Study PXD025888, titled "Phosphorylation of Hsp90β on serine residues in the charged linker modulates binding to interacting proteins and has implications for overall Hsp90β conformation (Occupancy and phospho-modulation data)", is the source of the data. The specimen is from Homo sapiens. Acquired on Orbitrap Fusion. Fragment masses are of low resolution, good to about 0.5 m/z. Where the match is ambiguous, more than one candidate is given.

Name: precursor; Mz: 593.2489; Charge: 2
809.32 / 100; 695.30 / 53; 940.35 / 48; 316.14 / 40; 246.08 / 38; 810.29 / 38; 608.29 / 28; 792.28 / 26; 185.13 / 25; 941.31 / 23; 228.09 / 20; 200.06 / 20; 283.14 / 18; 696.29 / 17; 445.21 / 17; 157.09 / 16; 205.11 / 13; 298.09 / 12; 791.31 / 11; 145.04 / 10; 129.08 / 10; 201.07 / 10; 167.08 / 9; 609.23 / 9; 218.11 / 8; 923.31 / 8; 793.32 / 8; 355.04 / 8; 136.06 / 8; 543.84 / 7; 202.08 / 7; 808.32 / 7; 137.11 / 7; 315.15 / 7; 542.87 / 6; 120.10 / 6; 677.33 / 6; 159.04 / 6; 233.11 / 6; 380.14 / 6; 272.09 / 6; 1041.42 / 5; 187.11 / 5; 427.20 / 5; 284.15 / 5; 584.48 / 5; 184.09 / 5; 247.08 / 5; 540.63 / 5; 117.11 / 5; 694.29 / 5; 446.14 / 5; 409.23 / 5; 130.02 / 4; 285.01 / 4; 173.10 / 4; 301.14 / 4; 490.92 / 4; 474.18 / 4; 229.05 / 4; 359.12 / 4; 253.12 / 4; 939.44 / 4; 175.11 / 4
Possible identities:
#1 SGTMNSYEMR[+10.0083] (prob. 0.99)
Error: +0.2 ppm
Backbone bonds with an ion: 8 of 9
Protein's organism: Homo sapiens
Order taken from the database: S1-G2
Fragment matches: [(185.13, "y1"), (316.14, "y2"), (445.21, "y3"), (608.29, "y4"), (695.30, "y5"), (809.32, "y6"), (940.35, "y7"), (1041.42, "y8"), (145.04, "b2"), (246.08, "b3"), (167.08, "y1-H2O"), (298.09, "y2-H2O"), (427.20, "y3-H2O"), (677.33, "y5-H2O"), (791.31, "y6-H2O"), (792.28, "y6-NH3"), (923.31, "y7-NH3"), (228.09, "b3-H2O"), (359.12, "b4-H2O"), (474.18, "b5-NH3"), (117.11, "a2"), (218.11, "a3"), (136.06, "immonium Y"), (446.14, "y3 isotope"), (609.23, "y4 isotope"), (696.29, "y5 isotope"), (793.32, "y6-NH3 isotope"), (810.29, "y6 isotope"), (941.31, "y7 isotope")]